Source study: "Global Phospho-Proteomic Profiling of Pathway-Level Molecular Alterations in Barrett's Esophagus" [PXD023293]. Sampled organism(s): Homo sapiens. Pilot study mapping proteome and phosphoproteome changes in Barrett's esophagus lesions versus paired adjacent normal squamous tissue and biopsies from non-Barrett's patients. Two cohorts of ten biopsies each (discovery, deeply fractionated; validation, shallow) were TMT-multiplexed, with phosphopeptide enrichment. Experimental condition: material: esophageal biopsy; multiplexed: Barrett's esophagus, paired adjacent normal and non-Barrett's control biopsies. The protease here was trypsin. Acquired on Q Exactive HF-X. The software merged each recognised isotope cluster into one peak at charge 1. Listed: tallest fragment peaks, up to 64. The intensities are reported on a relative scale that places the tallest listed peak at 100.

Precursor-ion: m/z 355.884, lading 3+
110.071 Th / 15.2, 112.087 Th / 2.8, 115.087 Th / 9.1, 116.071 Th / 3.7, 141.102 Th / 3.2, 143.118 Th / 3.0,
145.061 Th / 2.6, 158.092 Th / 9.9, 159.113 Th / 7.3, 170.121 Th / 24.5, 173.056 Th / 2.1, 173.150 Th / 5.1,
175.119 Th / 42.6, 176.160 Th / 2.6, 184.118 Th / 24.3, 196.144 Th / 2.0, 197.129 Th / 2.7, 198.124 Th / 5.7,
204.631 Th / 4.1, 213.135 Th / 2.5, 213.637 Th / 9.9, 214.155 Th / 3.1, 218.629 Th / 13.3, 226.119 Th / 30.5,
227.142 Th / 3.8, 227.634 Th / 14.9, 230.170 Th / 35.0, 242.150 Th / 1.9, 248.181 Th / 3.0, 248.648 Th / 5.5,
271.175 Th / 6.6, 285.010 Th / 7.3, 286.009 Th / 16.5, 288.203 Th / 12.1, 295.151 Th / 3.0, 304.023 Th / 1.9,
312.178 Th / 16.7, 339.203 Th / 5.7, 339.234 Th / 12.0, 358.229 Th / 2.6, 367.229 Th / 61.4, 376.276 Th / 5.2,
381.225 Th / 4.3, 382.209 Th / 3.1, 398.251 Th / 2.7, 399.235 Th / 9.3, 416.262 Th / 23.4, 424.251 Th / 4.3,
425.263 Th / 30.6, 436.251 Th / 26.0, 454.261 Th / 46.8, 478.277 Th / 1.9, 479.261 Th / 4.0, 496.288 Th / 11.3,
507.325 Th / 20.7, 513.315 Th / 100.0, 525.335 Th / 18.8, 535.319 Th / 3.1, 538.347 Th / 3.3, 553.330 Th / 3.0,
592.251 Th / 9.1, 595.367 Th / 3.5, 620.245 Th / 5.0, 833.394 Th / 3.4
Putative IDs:
1) [TMT6plex]-HSVPQIR - 0.98
Elemental formula: C44[13C]4H81N14[15N]O12
Monoisotopic mass: 1064.6294 Da
Matched intensity: 70%
Organism: Homo sapiens
Residues the ladder does not order: none
Annotation:
110.071 Th / 15.2 [H immonium], 112.087 Th / 2.8 [R-NH3 immonium], 115.087 Th / 9.1 [?], 116.071 Th / 3.7 [?], 141.102 Th / 3.2 [?], 143.118 Th / 3.0 [?],
145.061 Th / 2.6 [?], 158.092 Th / 9.9 [y1-NH3], 159.113 Th / 7.3 [?], 170.121 Th / 24.5 [?], 173.056 Th / 2.1 [?], 173.150 Th / 5.1 [?],
175.119 Th / 42.6 [y1], 176.160 Th / 2.6 [?], 184.118 Th / 24.3 [b1(2+)], 196.144 Th / 2.0 [?], 197.129 Th / 2.7 [VP internal], 198.124 Th / 5.7 [PQ-CO internal],
204.631 Th / 4.1 [?], 213.135 Th / 2.5 [?], 213.637 Th / 9.9 [?], 214.155 Th / 3.1 [QI-CO internal], 218.629 Th / 13.3 [b2-H2O(2+)], 226.119 Th / 30.5 [PQ internal],
227.142 Th / 3.8 [?], 227.634 Th / 14.9 [b2(2+)], 230.170 Th / 35.0 [intact tag], 242.150 Th / 1.9 [QI internal], 248.181 Th / 3.0 [?], 248.648 Th / 5.5 [y4-NH3(2+)],
271.175 Th / 6.6 [y2-NH3], 285.010 Th / 7.3 [?], 286.009 Th / 16.5 [?], 288.203 Th / 12.1 [y2], 295.151 Th / 3.0 [?], 304.023 Th / 1.9 [?],
312.178 Th / 16.7 [?], 339.203 Th / 5.7 [PQI internal], 339.234 Th / 12.0 [a1], 358.229 Th / 2.6 [?], 367.229 Th / 61.4 [b1], 376.276 Th / 5.2 [?],
381.225 Th / 4.3 [?], 382.209 Th / 3.1 [?], 398.251 Th / 2.7 [y3-H2O], 399.235 Th / 9.3 [y3-NH3], 416.262 Th / 23.4 [y3], 424.251 Th / 4.3 [?],
425.263 Th / 30.6 [?], 436.251 Th / 26.0 [b2-H2O], 454.261 Th / 46.8 [b2], 478.277 Th / 1.9 [?], 479.261 Th / 4.0 [?], 496.288 Th / 11.3 [y4-NH3],
507.325 Th / 20.7 [?], 513.315 Th / 100.0 [y4], 525.335 Th / 18.8 [a3], 535.319 Th / 3.1 [b3-H2O], 538.347 Th / 3.3 [?], 553.330 Th / 3.0 [b3],
592.251 Th / 9.1 [?], 595.367 Th / 3.5 [?], 620.245 Th / 5.0 [?], 833.394 Th / 3.4 [?]